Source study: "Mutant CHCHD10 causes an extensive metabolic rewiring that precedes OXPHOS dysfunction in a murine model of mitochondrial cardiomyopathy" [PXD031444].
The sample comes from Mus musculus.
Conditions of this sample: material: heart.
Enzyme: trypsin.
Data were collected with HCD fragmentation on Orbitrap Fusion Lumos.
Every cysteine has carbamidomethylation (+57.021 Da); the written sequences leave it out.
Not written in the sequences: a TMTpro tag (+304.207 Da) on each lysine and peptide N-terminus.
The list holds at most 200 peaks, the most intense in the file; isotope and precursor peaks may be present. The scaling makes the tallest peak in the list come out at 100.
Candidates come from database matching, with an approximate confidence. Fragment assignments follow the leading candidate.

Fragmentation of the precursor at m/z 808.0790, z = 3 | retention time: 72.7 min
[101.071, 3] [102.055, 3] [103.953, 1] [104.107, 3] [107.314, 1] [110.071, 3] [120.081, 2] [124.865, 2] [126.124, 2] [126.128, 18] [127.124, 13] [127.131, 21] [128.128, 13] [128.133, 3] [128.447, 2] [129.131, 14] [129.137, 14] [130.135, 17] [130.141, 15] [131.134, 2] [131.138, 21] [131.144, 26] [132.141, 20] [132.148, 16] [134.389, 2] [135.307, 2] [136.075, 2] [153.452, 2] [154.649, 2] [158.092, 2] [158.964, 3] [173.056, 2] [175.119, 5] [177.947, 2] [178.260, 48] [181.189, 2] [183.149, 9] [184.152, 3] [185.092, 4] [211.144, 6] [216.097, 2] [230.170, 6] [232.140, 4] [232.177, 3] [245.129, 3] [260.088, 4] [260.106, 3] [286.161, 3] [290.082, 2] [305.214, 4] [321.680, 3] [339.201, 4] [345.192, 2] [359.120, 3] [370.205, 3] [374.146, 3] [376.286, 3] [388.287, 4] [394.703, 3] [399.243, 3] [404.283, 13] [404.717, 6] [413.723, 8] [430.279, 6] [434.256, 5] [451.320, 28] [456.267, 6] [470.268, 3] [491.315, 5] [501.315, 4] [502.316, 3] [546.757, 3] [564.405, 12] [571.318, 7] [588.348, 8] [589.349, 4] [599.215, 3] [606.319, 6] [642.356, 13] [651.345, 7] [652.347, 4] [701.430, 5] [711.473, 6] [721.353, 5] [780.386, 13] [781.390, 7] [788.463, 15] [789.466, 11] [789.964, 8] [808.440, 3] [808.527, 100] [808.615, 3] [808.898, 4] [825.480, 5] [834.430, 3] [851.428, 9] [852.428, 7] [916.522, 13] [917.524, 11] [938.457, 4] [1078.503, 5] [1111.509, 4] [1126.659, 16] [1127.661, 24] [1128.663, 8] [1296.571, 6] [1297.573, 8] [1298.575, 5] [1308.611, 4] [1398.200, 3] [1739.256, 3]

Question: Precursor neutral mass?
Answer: Mass (neutral) 2421.215 Da, computed as (m/z − 1.00728) × 3.

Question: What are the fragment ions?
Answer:
y1 +R	175.119
y4 +GVV	430.279
y5 +A	501.315
y6 +S	588.348
y7 +L	701.430
y8 +S	788.463
y9 +Q	916.522
y11 +PL	1126.659
b1 +V	404.283
b2 +S	491.315
b3 +C	651.345
b4 +E	780.386
b5 +A	851.428
b6 +S	938.457
b10	1296.571
y1-17	158.092
y6-17	571.318
y6-17^2	286.161
a1	376.286
ASG internal	216.097
SGD internal	260.088
PLQ internal	339.201
GDAD internal	359.120
immonium Q	101.071
immonium E	102.055
tag ion	305.214
tag reporter	126.124
tag reporter	126.128
tag reporter	127.124
tag reporter	127.131
tag reporter	128.128
tag reporter	128.133
tag reporter	129.131
tag reporter	129.137
tag reporter	130.135
tag reporter	130.141
tag reporter	131.134
tag reporter	131.138
tag reporter	131.144
tag reporter	132.141
tag reporter	132.148
y6 M+1	589.349
b3 M+1	652.347
b4 M+1	781.390
y8 M+1	789.466
b5 M+1	852.428
y9 M+1	917.524
b10 M+1	1297.573
b10 M+2	1298.575

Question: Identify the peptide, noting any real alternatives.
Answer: VSCEASGDADPLQSLSAGVVR
Confidence: secure
Alternatives: none in contention

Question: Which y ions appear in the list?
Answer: y1, y4, y5, y6, y7, y8, y9 and y11.

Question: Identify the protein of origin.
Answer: EKC/KEOPS complex subunit GON7 (Gon7, P0C8B4), residues 19 to 39; number of other genes with the same peptide: 2.

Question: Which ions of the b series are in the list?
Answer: b1, b2, b3, b4, b5, b6 and b10.